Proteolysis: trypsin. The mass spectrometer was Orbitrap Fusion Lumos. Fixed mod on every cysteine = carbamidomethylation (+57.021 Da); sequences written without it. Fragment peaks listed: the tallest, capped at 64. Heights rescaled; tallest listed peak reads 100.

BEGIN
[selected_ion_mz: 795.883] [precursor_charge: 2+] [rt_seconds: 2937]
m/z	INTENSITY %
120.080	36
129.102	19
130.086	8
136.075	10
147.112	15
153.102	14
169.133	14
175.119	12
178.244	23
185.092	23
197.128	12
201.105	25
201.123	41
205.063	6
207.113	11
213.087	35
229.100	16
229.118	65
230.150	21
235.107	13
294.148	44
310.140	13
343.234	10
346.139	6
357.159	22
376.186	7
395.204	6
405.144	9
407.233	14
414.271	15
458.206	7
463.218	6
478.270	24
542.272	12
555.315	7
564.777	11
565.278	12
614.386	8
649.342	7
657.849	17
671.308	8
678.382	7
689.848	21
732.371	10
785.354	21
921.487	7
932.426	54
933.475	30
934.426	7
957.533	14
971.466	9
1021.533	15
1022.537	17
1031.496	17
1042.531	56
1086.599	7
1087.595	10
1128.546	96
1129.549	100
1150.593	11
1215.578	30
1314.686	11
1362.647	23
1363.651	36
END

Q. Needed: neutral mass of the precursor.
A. Evaluating 2 × (m/z − 1.00728) gives 1589.751 Da.

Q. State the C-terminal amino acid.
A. R, arginine.

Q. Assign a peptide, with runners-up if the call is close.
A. VEFSPVFNEFGYR
Confidence: 0.99

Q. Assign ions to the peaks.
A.
m/z 175.119: y1
m/z 395.204: y3
m/z 542.272: y4
m/z 671.308: y5
m/z 785.354: y6
m/z 932.426: y7
m/z 1031.496: y8
m/z 1128.546: y9
m/z 564.777: y9++
m/z 1215.578: y10
m/z 1362.647: y11
m/z 229.118: b2
m/z 376.186: b3
m/z 463.218: b4
m/z 458.206: y7-NH3++
m/z 201.123: a2
m/z 120.080: imm F
m/z 136.075: imm Y
m/z 565.278: y9++ 13C
m/z 1129.549: y9 13C
m/z 1363.651: y11 13C